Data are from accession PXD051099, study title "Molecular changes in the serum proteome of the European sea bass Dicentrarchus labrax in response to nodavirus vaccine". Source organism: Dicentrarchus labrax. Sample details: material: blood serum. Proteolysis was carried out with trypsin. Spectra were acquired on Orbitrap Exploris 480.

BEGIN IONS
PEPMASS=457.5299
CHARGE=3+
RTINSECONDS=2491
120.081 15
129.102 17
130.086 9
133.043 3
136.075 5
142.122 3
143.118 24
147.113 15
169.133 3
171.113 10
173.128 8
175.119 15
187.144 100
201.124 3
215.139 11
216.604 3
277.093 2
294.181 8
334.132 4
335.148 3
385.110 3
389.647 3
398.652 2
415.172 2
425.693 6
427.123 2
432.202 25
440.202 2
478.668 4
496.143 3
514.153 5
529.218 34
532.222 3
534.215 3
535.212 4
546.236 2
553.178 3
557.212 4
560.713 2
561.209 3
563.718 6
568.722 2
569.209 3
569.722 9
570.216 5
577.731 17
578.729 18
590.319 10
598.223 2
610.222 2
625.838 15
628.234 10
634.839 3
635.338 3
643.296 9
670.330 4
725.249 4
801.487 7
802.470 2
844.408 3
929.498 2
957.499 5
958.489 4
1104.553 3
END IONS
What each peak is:
175.119	y1 +R
335.148	y2 +C(cam)
432.202	y3 +P
216.604	y3(2+)
546.236	y4 +N
643.296	y5 +P
398.652	y6(2+) +E(al)
478.668	y7(2+) +C(cam)
535.212	y8(2+) +L
578.729	y9(2+) +S
215.139	b2 +TL
415.172	y3-17
529.218	y4-17
389.647	y6-18(2+)
569.722	y9-18(2+)
570.216	y9-17(2+)
187.144	a2
173.128	int LS-28
201.124	int LS
427.123	int LC(cam)E(al)
514.153	int SLC(cam)E(al)
133.043	immonium C(cam)
Plausible peptides: {"TLSLC(cam)EPNPC(cam)R + an aluminium ion in place of three protons (+23.958 Da) (site open)": "probable, 90%"}